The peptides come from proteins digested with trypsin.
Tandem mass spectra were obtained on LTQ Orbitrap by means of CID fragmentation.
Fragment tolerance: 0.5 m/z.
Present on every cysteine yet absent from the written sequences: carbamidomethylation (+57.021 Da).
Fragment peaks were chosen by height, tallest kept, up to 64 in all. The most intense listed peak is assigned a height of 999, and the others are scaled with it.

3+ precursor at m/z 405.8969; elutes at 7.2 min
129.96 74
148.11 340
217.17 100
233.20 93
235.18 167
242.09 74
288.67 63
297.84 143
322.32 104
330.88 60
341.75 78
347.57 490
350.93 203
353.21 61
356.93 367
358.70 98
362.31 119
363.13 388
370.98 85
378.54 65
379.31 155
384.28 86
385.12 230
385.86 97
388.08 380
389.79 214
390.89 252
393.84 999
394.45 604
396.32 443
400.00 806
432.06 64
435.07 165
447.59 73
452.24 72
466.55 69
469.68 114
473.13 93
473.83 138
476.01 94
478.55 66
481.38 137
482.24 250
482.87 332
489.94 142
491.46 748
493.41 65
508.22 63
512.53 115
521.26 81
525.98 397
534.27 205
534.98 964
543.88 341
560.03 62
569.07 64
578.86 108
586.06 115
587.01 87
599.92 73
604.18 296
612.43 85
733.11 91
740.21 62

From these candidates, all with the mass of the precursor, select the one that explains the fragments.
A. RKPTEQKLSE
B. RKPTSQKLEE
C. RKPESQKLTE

Pick A, RKPTEQKLSE.

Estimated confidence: 99%
Matched peaks:
m/z 129.96: y1-H2O
m/z 148.11: y1
m/z 235.18: y2
m/z 297.84: b5-H2O++
m/z 356.93: b9+++
m/z 370.98: b6++
m/z 400.00: parent-H2O+++
m/z 435.07: b7++
m/z 491.46: b8++
m/z 525.98: b9-H2O++
m/z 534.98: b9++
m/z 604.18: y5
m/z 612.43: b5
m/z 740.21: b6